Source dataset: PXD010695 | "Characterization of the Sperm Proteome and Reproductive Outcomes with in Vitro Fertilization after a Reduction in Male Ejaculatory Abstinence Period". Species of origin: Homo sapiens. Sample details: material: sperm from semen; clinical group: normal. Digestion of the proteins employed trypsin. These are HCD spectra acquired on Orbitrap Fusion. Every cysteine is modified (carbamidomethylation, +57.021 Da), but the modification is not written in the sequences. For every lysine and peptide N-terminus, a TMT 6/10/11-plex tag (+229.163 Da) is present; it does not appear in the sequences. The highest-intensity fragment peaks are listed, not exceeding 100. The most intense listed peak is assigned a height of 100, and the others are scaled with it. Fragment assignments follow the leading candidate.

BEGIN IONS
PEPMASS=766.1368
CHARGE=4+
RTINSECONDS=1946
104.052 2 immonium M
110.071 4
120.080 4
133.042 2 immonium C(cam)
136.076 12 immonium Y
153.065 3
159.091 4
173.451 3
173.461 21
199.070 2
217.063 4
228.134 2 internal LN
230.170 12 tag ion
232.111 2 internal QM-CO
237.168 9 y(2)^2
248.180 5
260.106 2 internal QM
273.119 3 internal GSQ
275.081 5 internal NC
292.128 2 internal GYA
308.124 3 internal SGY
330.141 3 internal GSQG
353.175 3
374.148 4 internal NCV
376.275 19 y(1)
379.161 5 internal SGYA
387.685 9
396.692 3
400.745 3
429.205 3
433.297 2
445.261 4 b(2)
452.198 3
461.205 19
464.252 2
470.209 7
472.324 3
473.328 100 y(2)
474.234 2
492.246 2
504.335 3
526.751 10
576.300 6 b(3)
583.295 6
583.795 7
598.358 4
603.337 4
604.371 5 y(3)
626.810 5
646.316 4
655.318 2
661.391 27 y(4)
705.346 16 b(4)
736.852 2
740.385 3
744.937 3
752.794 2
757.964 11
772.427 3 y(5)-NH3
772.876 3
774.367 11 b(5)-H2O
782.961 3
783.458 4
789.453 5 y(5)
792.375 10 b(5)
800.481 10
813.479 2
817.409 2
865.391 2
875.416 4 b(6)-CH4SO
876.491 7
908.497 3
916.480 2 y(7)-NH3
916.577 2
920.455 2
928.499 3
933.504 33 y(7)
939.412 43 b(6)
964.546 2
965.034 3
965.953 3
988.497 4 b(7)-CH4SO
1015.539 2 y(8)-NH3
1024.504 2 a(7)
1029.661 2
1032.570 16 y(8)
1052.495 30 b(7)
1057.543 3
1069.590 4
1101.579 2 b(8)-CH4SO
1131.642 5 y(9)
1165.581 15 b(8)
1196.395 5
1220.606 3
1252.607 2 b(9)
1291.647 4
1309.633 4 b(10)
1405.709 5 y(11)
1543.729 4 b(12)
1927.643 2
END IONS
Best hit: SQMESM(ox)LISGYALNCVVGSQGMPK (99%)
Mods: oxidation on M6 | Molecular formula: C124[13C]8H219N31[15N]2O41S4 | Calculated monoisotopic mass: 3060.5158 Da | Precursor error: +0.7 ppm | Intensity explained: 64% | Cleavages seen: 19 of 23 | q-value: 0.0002 | Source protein: T-complex protein 1 subunit alpha (TCP1, P17987) | Location: 204-227 | Organism: Homo sapiens | Stretches of unproven order: S1-Q2, Y11-A12, N14-C15, G18-S19